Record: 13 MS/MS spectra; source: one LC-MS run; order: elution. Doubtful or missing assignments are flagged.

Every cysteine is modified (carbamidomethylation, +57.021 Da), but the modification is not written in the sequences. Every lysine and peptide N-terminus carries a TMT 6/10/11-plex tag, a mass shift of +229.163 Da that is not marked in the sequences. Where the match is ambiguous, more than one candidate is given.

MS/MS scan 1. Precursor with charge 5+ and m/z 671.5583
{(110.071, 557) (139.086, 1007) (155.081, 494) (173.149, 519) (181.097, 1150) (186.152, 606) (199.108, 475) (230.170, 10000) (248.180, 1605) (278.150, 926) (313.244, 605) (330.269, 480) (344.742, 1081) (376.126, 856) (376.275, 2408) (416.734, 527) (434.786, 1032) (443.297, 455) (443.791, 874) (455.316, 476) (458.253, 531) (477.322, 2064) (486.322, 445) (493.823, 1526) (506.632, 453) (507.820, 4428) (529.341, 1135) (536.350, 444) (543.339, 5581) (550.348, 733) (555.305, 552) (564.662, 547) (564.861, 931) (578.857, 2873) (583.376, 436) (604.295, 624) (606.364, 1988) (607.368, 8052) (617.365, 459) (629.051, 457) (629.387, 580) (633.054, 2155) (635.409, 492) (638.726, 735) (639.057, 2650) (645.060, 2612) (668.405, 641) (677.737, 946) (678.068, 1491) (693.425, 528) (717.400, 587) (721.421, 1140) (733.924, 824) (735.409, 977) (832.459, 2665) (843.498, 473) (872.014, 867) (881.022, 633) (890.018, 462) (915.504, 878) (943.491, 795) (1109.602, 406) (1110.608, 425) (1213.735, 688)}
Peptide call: TKPTQAAGPSS(+79.97)PQKPPT(+79.97)PEETK, 70%; alternatively TKPTQAAGPS(+79.97)SPQKPPT(+79.97)PEETK, 30%
These differ only in where the modification sits.
Source protein: DNA repair protein XRCC1 (XRCC1, P18887) | Taxon: Homo sapiens
Peak identities, taking the likeliest candidate: 230.17 is intact tag, 607.37 is b_8++, 543.34 is b_6++, 507.82 is b_5++, 578.86 is b_7++, 832.46 is y_5, 376.28 is y_1, 477.32 is y_2, 606.36 is y_3, 181.10 is internal PT-H2O, 344.74 is b_2++, 434.79 is b_4-H2O++, 735.41 is y_4, 915.50 is y_6-H3PO4, 443.79 is b_4++, 376.13 is internal PPT(+79.97), 733.92 is b_11-H3PO4++, 1213.74 is b_8, 604.30 is y_8++, 717.40 is y_4-H2O, 555.31 is y_8-H3PO4++, 458.25 is y_6-H3PO4++, 416.73 is y_5++, 155.08 is internal GP, 455.32 is internal KP, 199.11 is internal PT, 486.32 is internal QK, 583.38 is internal PQK, 1110.61 is y_8-H3PO4 M+1, 1109.60 is y_8-H3PO4

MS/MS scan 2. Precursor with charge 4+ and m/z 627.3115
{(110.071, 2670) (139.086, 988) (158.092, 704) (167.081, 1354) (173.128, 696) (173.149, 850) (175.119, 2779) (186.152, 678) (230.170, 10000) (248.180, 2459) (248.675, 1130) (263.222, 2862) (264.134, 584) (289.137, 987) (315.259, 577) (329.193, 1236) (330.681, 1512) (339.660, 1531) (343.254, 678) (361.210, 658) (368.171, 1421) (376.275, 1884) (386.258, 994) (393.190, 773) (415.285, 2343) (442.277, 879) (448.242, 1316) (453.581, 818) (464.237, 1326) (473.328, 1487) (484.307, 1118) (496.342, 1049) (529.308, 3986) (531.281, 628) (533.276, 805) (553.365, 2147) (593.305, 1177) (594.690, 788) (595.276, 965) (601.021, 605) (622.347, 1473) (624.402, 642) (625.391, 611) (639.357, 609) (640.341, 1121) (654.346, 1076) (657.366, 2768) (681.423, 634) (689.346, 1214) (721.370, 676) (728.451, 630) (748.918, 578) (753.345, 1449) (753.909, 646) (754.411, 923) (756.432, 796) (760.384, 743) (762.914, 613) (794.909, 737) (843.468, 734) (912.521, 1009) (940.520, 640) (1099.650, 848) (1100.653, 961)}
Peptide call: MSM(+15.99)TGAGKS(+79.97)PPSVQSLAM(+15.99)R, 60%; alternatively MSM(+15.99)T(+79.97)GAGKSPPSVQSLAM(+15.99)R, 20%; alternatively MSM(+15.99)TGAGKSPPS(+79.97)VQSLAM(+15.99)R, 5%
These differ only in where the modification sits.
Source protein: Histone-lysine N-methyltransferase EHMT2 (EHMT2, Q96KQ7) | Taxon: Homo sapiens
Peak identities, taking the likeliest candidate: 230.17 is intact tag, 529.31 is y_5-CH4SO, 175.12 is y_1, 657.37 is y_6-CH4SO, 753.35 is b_5, 448.24 is b_2, 329.19 is y_3-CH4SO, 689.35 is b_5-CH4SO, 593.31 is y_5, 654.35 is b_9-H3PO4++, 595.28 is b_3, 442.28 is y_4-CH4SO, 756.43 is y_7-CH4SO, 393.19 is y_3, 760.38 is b_6-CH4SO, 794.91 is b_12-H3PO4++, 843.47 is y_8-CH4SO, 158.09 is y_1-NH3, 721.37 is y_6, 361.21 is b_1, 940.52 is y_9-CH4SO, 531.28 is b_3-CH4SO

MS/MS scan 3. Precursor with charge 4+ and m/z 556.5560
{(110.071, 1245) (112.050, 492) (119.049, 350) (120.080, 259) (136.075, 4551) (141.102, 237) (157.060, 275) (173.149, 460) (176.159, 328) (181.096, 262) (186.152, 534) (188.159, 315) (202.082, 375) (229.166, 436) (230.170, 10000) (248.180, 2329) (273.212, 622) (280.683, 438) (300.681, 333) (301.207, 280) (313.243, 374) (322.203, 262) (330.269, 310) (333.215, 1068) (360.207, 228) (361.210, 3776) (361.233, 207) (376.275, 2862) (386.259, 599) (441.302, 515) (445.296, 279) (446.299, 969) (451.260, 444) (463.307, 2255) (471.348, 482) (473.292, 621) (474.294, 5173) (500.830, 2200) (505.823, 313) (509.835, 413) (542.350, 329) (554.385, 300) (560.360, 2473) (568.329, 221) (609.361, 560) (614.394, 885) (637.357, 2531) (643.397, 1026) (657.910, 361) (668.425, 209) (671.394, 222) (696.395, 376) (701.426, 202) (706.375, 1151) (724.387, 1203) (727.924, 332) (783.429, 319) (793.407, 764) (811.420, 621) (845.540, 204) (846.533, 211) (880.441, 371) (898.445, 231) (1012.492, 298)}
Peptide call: MIYSSSNLKT(+79.97)PSK, 99%
Source protein: RNA-binding protein 27 (RBM27, Q9P2N5) | Taxon: Homo sapiens
Peak identities: 230.17 is intact tag, 474.29 is b_2, 136.08 is immonium Y, 361.21 is b_1, 376.28 is y_1, 637.36 is b_3, 560.36 is y_3, 463.31 is y_2, 500.83 is y_5-H3PO4++, 724.39 is b_4, 706.38 is b_4-H2O, 333.22 is a_1, 643.40 is y_4-H3PO4, 446.30 is a_2, 614.39 is y_7-H3PO4++, 793.41 is b_5-H2O, 811.42 is b_5, 609.36 is a_3, 471.35 is internal LK, 280.68 is y_3++, 696.40 is a_4, 202.08 is internal SN, 880.44 is b_6-H2O, 657.91 is y_8-H3PO4++, 542.35 is y_3-H2O, 783.43 is a_5, 1012.49 is b_7, 445.30 is y_2-H2O, 322.20 is y_4-H3PO4++, 898.45 is b_6, 701.43 is y_9-H3PO4++

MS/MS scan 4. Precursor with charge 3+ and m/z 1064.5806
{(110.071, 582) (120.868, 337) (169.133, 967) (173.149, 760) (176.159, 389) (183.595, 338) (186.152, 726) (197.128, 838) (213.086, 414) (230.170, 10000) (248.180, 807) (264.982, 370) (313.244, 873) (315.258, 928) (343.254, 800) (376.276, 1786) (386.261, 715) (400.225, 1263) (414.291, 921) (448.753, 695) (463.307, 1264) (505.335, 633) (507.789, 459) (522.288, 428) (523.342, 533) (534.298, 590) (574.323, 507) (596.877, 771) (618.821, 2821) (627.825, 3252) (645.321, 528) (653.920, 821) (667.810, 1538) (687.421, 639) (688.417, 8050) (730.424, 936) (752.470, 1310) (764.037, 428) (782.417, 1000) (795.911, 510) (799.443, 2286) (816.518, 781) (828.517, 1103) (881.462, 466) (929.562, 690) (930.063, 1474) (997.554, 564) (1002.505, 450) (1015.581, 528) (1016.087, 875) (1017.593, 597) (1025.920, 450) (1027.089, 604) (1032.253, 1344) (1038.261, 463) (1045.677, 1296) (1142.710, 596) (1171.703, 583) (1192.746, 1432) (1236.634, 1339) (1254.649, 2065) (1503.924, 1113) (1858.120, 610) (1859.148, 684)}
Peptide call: IACRS(+79.97)PQPDPVGTPTIFKPQSK, 99%
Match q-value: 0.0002 | Source protein: Proliferation marker protein Ki-67 (MKI67, P46013) | Taxon: Homo sapiens
Peak identities: 230.17 is intact tag, 688.42 is y_4, 618.82 is b_9-H3PO4++, 799.44 is b_5-H3PO4, 376.28 is y_1, 667.81 is b_9++, 930.06 is y_13++ M+1, 1192.75 is y_6, 1236.63 is b_9-H3PO4, 752.47 is y_9++, 1045.68 is y_5, 463.31 is y_2, 400.23 is b_5-H3PO4++, 1503.92 is y_9, 169.13 is internal PV-CO, 730.42 is b_4, 315.26 is a_1, 414.29 is b_2, 197.13 is internal PV, 343.25 is b_1, 816.52 is internal PTIFK, 596.88 is y_6++, 448.75 is b_6-H3PO4++, 929.56 is y_13++, 505.34 is internal FK, 1858.12 is y_13, 1027.09 is y_15-NH3++, 523.34 is y_5++, 795.91 is b_13-H3PO4++, 574.32 is b_3, 213.09 is internal PD

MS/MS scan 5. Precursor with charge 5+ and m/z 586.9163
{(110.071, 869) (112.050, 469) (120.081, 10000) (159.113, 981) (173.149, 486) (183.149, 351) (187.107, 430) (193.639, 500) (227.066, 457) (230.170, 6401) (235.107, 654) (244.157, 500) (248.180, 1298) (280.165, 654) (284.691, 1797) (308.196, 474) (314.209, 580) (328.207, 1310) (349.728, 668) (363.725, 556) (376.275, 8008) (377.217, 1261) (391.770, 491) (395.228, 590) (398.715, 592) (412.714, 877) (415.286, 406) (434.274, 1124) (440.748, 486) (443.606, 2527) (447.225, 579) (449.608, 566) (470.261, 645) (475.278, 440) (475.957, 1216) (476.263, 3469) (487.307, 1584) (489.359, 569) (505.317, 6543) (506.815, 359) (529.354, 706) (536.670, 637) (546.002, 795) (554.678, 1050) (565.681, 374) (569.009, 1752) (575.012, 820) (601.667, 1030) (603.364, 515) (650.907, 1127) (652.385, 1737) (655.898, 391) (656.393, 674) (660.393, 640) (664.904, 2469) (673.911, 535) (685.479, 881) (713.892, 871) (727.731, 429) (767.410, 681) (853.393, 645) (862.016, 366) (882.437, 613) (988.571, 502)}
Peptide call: RLS(+79.97)SASTGKPPLSVEDDFEK, 90%; alternatively RLSS(+79.97)ASTGKPPLSVEDDFEK, 5%
These differ only in where the modification sits.
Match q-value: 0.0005
Peak identities, taking the likeliest candidate: 120.08 is immonium F, 376.28 is y_1, 505.32 is y_2, 230.17 is intact tag, 476.26 is b_9+++, 664.90 is b_9-H3PO4++, 284.69 is b_3-H3PO4++, 652.39 is y_3, 487.31 is y_2-H2O, 328.21 is b_4-H3PO4++, 159.11 is internal SV-CO, 412.71 is b_5++, 713.89 is b_9++, 767.41 is y_4, 882.44 is y_5, 395.23 is internal PPLS, 447.23 is b_6-H2O++, 363.73 is b_5-H3PO4++, 603.36 is internal STGK, 193.64 is b_1++, 244.16 is y_2-H2O++, 308.20 is internal PPL, 187.11 is internal SV, 415.29 is internal GK, 862.02 is b_13-H3PO4++

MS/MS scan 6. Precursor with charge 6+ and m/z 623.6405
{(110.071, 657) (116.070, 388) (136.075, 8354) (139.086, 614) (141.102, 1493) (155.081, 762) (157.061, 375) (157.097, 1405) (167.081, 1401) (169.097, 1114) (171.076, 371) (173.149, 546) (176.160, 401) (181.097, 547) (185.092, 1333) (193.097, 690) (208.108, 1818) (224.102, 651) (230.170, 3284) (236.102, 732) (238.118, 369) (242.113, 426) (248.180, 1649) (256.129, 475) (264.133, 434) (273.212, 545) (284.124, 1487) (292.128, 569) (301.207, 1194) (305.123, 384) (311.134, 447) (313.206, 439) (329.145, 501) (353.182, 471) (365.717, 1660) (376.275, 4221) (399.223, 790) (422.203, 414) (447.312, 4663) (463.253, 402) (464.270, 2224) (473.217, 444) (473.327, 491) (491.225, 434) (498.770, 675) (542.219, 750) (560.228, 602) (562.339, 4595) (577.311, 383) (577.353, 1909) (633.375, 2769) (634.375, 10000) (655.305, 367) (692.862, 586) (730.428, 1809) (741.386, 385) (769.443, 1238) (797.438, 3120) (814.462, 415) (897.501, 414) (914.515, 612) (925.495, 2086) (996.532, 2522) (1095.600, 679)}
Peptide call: AYLGYQAVPSGSSGSLSTSSSSSPPGT(+79.97)PSPADAK, 25%; alternatively AYLGYQAVPSGSSGSLSTSSSSS(+79.97)PPGTPSPADAK, 20%; alternatively AYLGYQAVPS(+79.97)GSSGSLSTSSSSSPPGTPSPADAK, 5%
These differ only in where the modification sits.
Peak identities, taking the likeliest candidate: 634.38 is b_4, 136.08 is immonium Y, 447.31 is y_2, 562.34 is y_3, 376.28 is y_1, 230.17 is intact tag, 797.44 is b_5, 633.38 is y_4, 996.53 is b_7, 464.27 is b_2, 925.50 is b_6, 577.35 is b_3, 730.43 is y_5, 365.72 is y_5++, 141.10 is internal PA-CO, 284.12 is internal PAD, 157.10 is internal PS-CO, 167.08 is internal PS-H2O, 185.09 is internal PS, 769.44 is a_5, 301.21 is b_1, 169.10 is internal PA, 155.08 is internal PG, 1095.60 is b_8, 224.10 is internal PSG-H2O, 914.52 is y_7, 292.13 is internal YQ, 273.21 is a_1, 329.15 is internal PSGS, 256.13 is internal SPA, 353.18 is internal PSPA, 264.13 is internal YQ-CO, 242.11 is internal PSG, 897.50 is a_6, 238.12 is internal SPA-H2O

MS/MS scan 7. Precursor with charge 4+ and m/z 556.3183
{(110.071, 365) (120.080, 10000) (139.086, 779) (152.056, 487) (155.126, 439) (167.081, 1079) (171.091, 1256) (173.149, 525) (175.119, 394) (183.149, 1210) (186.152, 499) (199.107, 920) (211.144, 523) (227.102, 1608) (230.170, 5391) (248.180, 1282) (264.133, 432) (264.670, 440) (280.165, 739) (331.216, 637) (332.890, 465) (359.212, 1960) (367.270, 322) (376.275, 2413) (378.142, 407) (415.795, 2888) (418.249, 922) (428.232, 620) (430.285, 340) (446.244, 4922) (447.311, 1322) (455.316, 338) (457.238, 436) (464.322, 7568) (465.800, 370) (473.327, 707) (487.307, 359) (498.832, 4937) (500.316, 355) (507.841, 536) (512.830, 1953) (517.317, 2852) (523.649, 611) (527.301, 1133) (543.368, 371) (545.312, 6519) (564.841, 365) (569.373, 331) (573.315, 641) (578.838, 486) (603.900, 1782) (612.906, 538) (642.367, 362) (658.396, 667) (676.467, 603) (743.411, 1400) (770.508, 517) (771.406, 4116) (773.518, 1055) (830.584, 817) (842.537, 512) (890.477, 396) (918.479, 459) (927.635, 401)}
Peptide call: ESVPEFPLS(+79.97)PPKK, 99%
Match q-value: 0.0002 | Source protein: Stathmin (STMN1, P16949) | Taxon: Homo sapiens
Peak identities: 120.08 is immonium F, 464.32 is y_4++, 545.31 is b_3, 230.17 is intact tag, 498.83 is y_5-H3PO4++, 446.24 is b_2, 771.41 is b_5, 415.80 is y_3++, 517.32 is a_3, 376.28 is y_1, 359.21 is b_1, 603.90 is y_7-H3PO4++, 227.10 is internal PE, 743.41 is a_5, 183.15 is internal PL-CO, 527.30 is b_3-H2O, 418.25 is a_2, 199.11 is internal PE-CO, 830.58 is y_3, 331.22 is a_1, 428.23 is b_2-H2O, 211.14 is internal PL, 918.48 is b_6, 378.14 is internal PLS(+79.97), 927.64 is y_4, 890.48 is a_6, 642.37 is b_4, 455.32 is internal PK, 367.27 is y_2++

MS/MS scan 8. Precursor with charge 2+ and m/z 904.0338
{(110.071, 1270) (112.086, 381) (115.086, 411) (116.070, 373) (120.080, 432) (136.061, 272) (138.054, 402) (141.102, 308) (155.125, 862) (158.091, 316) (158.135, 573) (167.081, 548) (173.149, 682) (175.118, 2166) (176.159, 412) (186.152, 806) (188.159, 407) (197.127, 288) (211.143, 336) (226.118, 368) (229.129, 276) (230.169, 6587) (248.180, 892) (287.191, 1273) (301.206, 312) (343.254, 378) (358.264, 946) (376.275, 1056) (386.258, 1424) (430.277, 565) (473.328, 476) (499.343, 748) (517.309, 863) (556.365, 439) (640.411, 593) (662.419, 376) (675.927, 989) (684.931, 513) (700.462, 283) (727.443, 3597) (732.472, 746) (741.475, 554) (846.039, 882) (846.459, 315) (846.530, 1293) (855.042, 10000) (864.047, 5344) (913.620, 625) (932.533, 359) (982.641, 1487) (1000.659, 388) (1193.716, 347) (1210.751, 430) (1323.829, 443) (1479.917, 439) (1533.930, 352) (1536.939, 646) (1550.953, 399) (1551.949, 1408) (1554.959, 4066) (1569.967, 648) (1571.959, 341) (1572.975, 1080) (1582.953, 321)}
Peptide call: GVLGKS(+79.97)PLSALAR, 99%
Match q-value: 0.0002 | Source protein: Myb-binding protein 1A (MYBBP1A, Q9BQG0) | Taxon: Homo sapiens
Peak identities: 855.04 is p-H3PO4++, 230.17 is intact tag, 727.44 is y_7, 175.12 is y_1, 982.64 is b_6-H3PO4, 386.26 is b_2, 287.19 is b_1, 675.93 is b_10-H3PO4++, 358.26 is a_2, 517.31 is y_5, 499.34 is b_3, 732.47 is b_11-H3PO4++, 913.62 is b_5, 640.41 is b_9-H3PO4++, 430.28 is y_4, 1323.83 is y_11-H3PO4, 556.37 is b_4, 1210.75 is y_10-H3PO4, 112.09 is immonium R-NH3, 662.42 is y_11-H3PO4++, 211.14 is internal PL, 158.09 is y_1-NH3, 229.13 is y_2-NH3

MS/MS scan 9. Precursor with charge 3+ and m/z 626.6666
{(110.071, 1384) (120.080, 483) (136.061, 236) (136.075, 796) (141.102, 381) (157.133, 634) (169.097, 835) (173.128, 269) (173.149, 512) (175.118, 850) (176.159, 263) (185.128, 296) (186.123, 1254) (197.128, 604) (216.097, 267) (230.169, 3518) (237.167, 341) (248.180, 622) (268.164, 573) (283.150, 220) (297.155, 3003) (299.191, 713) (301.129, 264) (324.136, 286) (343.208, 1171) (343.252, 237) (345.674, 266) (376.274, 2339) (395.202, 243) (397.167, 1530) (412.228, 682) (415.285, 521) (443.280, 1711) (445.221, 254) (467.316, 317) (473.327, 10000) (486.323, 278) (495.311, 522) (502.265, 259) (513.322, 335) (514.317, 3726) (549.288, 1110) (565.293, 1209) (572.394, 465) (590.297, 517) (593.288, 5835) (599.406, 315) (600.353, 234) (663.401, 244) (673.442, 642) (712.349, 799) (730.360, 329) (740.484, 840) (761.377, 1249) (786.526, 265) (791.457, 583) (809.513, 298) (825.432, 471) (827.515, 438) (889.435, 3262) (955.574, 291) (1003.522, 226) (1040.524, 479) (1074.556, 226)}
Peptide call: NVALLSQLYHS(+79.97)PAR, 99%
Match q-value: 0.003 | Source protein: ELAV-like protein 1 (ELAVL1, Q15717) | Taxon: Homo sapiens
Peak identities: 514.32 is b_3, 230.17 is intact tag, 443.28 is b_2, 110.07 is immonium H, 343.21 is y_3, 549.29 is y_5-H3PO4, 175.12 is y_1, 740.48 is b_5, 712.35 is y_6-H3PO4, 136.08 is immonium Y, 412.23 is y_4-H3PO4, 415.29 is a_2, 1040.52 is y_9-H3PO4, 825.43 is y_7-H3PO4, 827.52 is b_6, 809.51 is b_6-H2O, 955.57 is b_7, 324.14 is y_5++, 486.32 is a_3

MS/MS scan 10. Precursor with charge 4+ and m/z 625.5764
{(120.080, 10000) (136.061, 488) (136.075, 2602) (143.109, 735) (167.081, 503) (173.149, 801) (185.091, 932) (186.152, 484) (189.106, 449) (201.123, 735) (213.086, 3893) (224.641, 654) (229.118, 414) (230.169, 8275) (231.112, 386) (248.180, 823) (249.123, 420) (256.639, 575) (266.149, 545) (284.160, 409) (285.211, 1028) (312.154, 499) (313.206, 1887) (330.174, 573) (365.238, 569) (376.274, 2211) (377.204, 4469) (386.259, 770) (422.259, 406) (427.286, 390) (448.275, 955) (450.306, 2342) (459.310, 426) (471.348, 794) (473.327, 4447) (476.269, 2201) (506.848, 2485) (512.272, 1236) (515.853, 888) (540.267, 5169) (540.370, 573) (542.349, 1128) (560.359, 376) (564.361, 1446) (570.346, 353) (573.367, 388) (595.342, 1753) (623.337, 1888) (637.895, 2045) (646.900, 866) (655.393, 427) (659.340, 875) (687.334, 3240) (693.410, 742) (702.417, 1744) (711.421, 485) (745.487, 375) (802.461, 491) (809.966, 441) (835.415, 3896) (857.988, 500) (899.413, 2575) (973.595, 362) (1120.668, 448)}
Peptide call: M(+15.99)YFPDVEFDIKS(+79.97)PK, 99%
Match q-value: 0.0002 | Source protein: Neuroblast differentiation-associated protein AHNAK (AHNAK, Q09666) | Taxon: Homo sapiens
Peak identities: 120.08 is immonium F, 230.17 is intact tag, 540.27 is b_2, 377.20 is b_1, 473.33 is y_2, 835.42 is b_5-CH4SO, 213.09 is internal PD, 687.33 is b_3, 136.08 is immonium Y, 899.41 is b_5, 506.85 is y_5-H3PO4++, 450.31 is y_4-H3PO4++, 376.27 is y_1, 476.27 is b_2-CH4SO, 637.90 is y_7-H3PO4++, 623.34 is b_3-CH4SO, 702.42 is y_8-H3PO4++, 564.36 is y_6-H3PO4++, 512.27 is a_2, 542.35 is y_3-H3PO4, 185.09 is internal PD-CO, 659.34 is a_3, 471.35 is internal IK, 201.12 is internal VE-CO, 857.99 is y_11-H3PO4++, 312.15 is y_3-NH3++, 229.12 is internal VE

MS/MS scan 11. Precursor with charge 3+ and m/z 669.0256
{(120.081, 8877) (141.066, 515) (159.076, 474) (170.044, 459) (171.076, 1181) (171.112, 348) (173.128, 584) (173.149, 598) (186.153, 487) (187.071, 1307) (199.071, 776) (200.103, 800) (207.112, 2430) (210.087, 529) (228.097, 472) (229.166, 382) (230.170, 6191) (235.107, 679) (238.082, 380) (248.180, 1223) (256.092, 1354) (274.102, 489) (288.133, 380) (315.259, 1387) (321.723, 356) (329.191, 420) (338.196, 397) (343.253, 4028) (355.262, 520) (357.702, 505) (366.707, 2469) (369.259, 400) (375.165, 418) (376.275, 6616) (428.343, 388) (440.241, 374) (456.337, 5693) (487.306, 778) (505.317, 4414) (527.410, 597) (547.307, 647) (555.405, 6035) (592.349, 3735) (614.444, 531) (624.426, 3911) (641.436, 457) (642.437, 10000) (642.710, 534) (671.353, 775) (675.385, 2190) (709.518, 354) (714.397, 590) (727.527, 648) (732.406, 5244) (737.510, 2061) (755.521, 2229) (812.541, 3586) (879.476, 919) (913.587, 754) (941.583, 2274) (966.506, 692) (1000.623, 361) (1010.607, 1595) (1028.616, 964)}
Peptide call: ILVSIGESFGT(+79.97)SEK, 98%
Source protein: Retinoblastoma-associated protein (RB1, P06400) | Taxon: Homo sapiens
Peak identities: 642.44 is b_4, 120.08 is immonium F, 376.28 is y_1, 230.17 is intact tag, 555.41 is b_3, 456.34 is b_2, 732.41 is y_5-H3PO4, 505.32 is y_2, 343.25 is b_1, 624.43 is b_4-H2O, 592.35 is y_3, 812.54 is b_6, 366.71 is y_5-H3PO4++, 207.11 is internal SF-CO, 941.58 is b_7, 755.52 is b_5, 675.39 is y_4-H3PO4, 737.51 is b_5-H2O, 1010.61 is b_8-H2O, 315.26 is a_1, 256.09 is internal GES-H2O, 187.07 is internal GE, 1028.62 is b_8, 879.48 is y_6-H3PO4, 487.31 is y_2-H2O, 913.59 is a_7, 966.51 is y_7-H3PO4, 235.11 is internal SF, 727.53 is a_5, 527.41 is a_3, 614.44 is a_4, 274.10 is internal GES, 159.08 is internal GE-CO, 338.20 is y_4-H3PO4++, 428.34 is a_2, 440.24 is y_6-H3PO4++, 1000.62 is a_8, 171.11 is internal IG

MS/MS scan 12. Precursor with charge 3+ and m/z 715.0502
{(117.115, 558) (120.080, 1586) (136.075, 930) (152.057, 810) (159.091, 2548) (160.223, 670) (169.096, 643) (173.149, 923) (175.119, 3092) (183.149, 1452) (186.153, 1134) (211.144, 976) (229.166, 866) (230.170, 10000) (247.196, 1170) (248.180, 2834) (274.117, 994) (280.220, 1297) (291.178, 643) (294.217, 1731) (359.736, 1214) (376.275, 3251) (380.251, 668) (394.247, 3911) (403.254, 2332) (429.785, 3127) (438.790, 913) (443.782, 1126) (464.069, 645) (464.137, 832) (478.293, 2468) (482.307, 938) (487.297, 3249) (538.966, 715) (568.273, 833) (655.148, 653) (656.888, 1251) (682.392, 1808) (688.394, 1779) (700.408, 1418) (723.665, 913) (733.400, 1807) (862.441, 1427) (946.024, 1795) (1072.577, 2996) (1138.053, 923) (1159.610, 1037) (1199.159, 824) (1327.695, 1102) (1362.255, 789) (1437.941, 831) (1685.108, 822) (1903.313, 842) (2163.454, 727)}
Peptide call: KMS(+79.97)VSPLESWLTAR, 90%; alternatively KMSVS(+79.97)PLESWLTAR, 5%
These differ only in where the modification sits.
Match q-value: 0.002 | Source protein: Small ribosomal subunit protein mS38 (AURKAIP1, Q9NWT8) | Taxon: Homo sapiens
Peak identities, taking the likeliest candidate: 230.17 is intact tag, 394.25 is b_3-H3PO4++, 487.30 is b_5-H3PO4++, 175.12 is y_1, 1072.58 is y_9, 159.09 is immonium W, 682.39 is p-H3PO4+++, 733.40 is y_6, 294.22 is b_1++, 862.44 is y_7, 700.41 is b_9-H3PO4++, 656.89 is b_8-H3PO4++, 359.74 is b_2++, 443.78 is b_4-H3PO4++, 1327.70 is y_12-H3PO4, 1159.61 is y_10

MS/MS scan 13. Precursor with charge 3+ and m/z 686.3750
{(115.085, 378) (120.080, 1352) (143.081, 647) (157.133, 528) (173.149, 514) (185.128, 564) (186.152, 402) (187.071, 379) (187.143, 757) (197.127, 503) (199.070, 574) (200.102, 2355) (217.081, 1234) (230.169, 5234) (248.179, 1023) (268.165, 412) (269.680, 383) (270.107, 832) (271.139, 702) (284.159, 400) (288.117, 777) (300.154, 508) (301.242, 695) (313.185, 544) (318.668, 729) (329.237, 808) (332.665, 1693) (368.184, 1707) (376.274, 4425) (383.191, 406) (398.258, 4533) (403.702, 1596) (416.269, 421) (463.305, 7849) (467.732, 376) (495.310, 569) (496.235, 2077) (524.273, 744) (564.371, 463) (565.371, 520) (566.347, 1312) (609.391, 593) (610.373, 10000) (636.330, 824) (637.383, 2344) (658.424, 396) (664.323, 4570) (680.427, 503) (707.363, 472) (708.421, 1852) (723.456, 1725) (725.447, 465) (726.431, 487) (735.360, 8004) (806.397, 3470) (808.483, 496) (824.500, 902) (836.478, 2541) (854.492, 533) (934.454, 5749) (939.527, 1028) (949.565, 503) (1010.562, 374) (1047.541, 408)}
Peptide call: VS(+79.97)PAAAQLADTLFSK, 99%
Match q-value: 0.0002 | Source protein: Histone-lysine N-methyltransferase 2D (KMT2D, O14686) | Taxon: Homo sapiens
Peak identities: 610.37 is y_3, 735.36 is b_5, 463.31 is y_2, 934.45 is b_7, 230.17 is intact tag, 664.32 is b_4, 398.26 is b_2-H3PO4, 376.27 is y_1, 806.40 is b_6, 836.48 is b_7-H3PO4, 200.10 is internal AQ, 637.38 is b_5-H3PO4, 496.24 is b_2, 708.42 is b_6-H3PO4, 723.46 is y_4, 120.08 is immonium F, 566.35 is b_4-H3PO4, 217.08 is internal DT, 939.53 is y_6, 824.50 is y_5, 270.11 is internal ADT-H2O, 636.33 is a_4, 329.24 is b_1, 288.12 is internal ADT, 271.14 is internal AAQ, 301.24 is a_1, 143.08 is internal AA, 199.07 is internal DT-H2O, 495.31 is b_3-H3PO4, 185.13 is internal LA, 313.19 is internal AQL, 157.13 is internal LA-CO, 300.15 is internal LAD, 949.57 is b_8-H3PO4, 707.36 is a_5, 1047.54 is b_8, 187.07 is internal AD, 115.09 is internal AA-CO, 1010.56 is y_7

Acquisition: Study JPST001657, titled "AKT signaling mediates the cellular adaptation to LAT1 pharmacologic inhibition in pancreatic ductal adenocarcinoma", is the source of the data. Organism of origin: Homo sapiens. The digesting enzyme was trypsin. The peptides were measured on Q Exactive.